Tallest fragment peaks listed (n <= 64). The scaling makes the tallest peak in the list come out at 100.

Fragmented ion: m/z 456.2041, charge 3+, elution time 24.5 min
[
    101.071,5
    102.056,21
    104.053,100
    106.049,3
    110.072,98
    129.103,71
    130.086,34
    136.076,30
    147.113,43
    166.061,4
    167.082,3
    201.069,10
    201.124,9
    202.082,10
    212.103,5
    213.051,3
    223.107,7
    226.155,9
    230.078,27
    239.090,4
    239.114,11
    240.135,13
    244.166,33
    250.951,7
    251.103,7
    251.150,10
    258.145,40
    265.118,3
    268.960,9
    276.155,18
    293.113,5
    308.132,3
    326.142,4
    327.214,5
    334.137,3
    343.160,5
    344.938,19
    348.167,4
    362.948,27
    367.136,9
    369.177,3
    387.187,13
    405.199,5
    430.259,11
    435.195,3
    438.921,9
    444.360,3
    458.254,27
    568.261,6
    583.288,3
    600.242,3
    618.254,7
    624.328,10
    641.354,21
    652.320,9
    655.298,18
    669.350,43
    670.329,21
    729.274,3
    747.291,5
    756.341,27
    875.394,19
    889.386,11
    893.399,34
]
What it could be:
* MNDIHTSYEEK (almost certain, 99%)
Modifications: none; Formula: C57H87N15O22S; Error: +2.5 ppm; Bonds covered: 7 of 10; Measured neutral mass: 1365.590 Da
Labelled peaks: 104.053 [immonium M], 110.072 [immonium H], 129.103 [y1-H2O], 147.113 [y1], 258.145 [y2-H2O], 893.399 [y7], 130.086 [y1-NH3], 136.076 [immonium Y], 230.078 [int. ND], 756.341 [y6], 102.056 [immonium E], 875.394 [y7-H2O], 655.298 [y5], 276.155 [y2], 387.187 [y3-H2O], 239.114 [int. HT], 202.082 [int. ND-CO], 251.150 [int. IH], 251.103 [int. SY], 223.107 [int. SY-CO], 568.261 [y4], 405.199 [y3], 293.113 [int. YE], 343.160 [int. NDI], 265.118 [int. YE-CO]

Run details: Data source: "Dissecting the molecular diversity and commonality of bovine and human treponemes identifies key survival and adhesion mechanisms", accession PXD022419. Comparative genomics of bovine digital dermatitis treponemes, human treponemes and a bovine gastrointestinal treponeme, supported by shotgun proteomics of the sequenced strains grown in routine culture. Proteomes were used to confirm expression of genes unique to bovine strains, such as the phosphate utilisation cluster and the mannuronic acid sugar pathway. Conditions of this sample: material: cell pellet. The protein sample was treated with trypsin for digestion. Spectra from Q Exactive.